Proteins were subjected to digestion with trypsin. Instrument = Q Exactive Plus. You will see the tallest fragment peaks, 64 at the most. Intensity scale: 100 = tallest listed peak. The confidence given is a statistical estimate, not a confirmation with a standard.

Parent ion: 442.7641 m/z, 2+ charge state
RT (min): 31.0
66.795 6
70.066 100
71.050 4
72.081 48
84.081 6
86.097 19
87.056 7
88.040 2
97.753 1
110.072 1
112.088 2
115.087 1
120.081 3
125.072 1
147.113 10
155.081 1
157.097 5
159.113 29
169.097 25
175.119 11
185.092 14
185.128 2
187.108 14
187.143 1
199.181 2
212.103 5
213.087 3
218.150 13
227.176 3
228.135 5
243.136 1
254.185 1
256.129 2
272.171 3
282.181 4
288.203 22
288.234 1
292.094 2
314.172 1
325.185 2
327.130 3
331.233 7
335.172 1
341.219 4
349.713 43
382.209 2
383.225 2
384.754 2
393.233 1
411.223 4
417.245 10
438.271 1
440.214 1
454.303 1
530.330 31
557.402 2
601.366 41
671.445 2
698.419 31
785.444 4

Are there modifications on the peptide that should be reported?
No, none.

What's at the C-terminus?
Arginine, i.e. R.

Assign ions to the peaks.
175.119 → y1 +R
288.203 → y2 +L
417.245 → y3 +E
530.330 → y4 +L
601.366 → y5 +A
698.419 → y6 +P
349.713 → y6^2+
785.444 → y7 +S
393.233 → y7^2+
187.108 → b2 +VS
169.097 → b2-H2O
159.113 → a2
157.097 → int SP-CO
185.092 → int SP
185.128 → int AL
243.136 → int LE
256.129 → int SPA
282.181 → int PAL
314.172 → int ALE
411.223 → int PALE
70.066 → P immonium
72.081 → V immonium
86.097 → L/I immonium
112.088 → R-NH3 immonium

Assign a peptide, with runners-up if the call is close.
{"VSPALELR": 0.99}
Apparently also in the isolation window: DPNIIIAK [z=2] - y1 147.113, b2 213.087, y2 218.150, b3 327.130, y3 331.233, b4 440.214, y5 557.402, y6 671.445